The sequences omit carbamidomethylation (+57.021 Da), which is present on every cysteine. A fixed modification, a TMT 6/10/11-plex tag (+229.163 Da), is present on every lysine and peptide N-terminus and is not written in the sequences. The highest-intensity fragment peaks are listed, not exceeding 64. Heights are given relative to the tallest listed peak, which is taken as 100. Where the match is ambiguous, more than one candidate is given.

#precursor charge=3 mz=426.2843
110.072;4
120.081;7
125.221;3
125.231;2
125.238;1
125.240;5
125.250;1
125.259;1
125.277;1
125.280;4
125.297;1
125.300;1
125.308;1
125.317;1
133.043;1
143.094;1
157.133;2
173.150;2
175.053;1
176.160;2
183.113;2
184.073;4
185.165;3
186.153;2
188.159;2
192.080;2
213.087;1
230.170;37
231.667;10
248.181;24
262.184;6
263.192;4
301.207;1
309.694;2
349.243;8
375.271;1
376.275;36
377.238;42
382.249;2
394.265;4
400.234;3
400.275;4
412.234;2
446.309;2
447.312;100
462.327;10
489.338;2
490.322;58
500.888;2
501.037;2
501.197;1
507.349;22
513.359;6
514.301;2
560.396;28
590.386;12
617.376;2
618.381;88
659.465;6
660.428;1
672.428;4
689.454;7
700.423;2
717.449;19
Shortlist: {"FIQVIAK": "almost certain"}
Modifications: only the fixed ones | Chemical formula: C56[13C]8H107N11[15N]2O13 | Mass error: -0.8 ppm | Backbone bonds with an ion: 6 of 6 | Measured neutral mass: 1275.831 Da
Marked peaks: 120.081 imm. F, 230.170 whole tag, 349.243 a1, 376.275 y1, 377.238 b1, 394.265 y5(2+), 447.312 y2, 462.327 a2, 490.322 b2, 560.396 y3, 590.386 a3, 618.381 b3, 659.465 y4, 689.454 a4, 700.423 b4-NH3, 717.449 b4

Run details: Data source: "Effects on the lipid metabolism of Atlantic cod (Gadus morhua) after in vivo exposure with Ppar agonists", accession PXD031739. Taxon: Gadus morhua. Juvenile male Atlantic cod were injected with the Ppar agonists WY-14,643 or GW501516 at low and high dose, or with solvent control. Liver proteomics with TMT 10-plex labelling was used to study effects on lipid metabolism. Conditions of this sample: material: liver. Enzyme used for proteolysis: trypsin. The spectra come from Q Exactive, and fragmentation was by HCD.